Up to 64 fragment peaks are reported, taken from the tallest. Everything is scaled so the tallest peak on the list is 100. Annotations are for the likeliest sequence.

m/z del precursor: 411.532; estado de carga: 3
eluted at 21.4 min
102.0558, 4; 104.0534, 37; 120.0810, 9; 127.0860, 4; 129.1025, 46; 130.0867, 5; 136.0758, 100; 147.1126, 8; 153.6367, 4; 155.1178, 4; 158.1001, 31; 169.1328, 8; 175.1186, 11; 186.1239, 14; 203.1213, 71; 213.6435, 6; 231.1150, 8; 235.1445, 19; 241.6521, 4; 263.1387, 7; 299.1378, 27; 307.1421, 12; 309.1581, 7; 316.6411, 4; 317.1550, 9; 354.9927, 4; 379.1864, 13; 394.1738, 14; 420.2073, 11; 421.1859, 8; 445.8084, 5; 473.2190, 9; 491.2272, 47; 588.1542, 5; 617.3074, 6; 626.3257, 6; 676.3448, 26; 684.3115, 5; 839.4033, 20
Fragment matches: 147.1126 -> y1 +K, 307.1421 -> y2 +C[Carbamidomethyl], 491.2272 -> y4 +PS, 676.3448 -> y6 +GK, 231.1150 -> b2 +MV, 394.1738 -> b3 +Y, 839.4033 -> b7, 420.2073 -> b7^2, 129.1025 -> y1-H2O, 130.0867 -> y1-NH3, 473.2190 -> y4-H2O, 203.1213 -> a2, 186.1239 -> int GK, 235.1445 -> int VY-CO, 263.1387 -> int VY, 104.0534 -> Imm-M, 136.0758 -> Imm-Y
Candidate peptides:
  MVYYGKPSC[Carbamidomethyl]K (0.99)
Mods: carbamidomethylation on C9 | Formula: C55H85N13O15S2 | Matched intensity: 71% | Protein match: Polynucleotide 5'-hydroxyl-kinase NOL9 (NOL9, Q5SY16) | Species: Homo sapiens | Order taken from the database: M1-V2, G5-K6

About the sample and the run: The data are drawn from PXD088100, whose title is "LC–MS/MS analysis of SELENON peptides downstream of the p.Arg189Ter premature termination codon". Material from Homo sapiens was analysed. Conditions of this sample: strain: HEK293; material: cultured cells; genotype: expressing SELENON R189* nonsense variant (FLAG-tagged); treatment: sodium selenite; dose: 1 µM; extract: whole-cell lysate, gel-separated. Protein cleavage by trypsin. MS instrument: Q Exactive | fragmentation: HCD.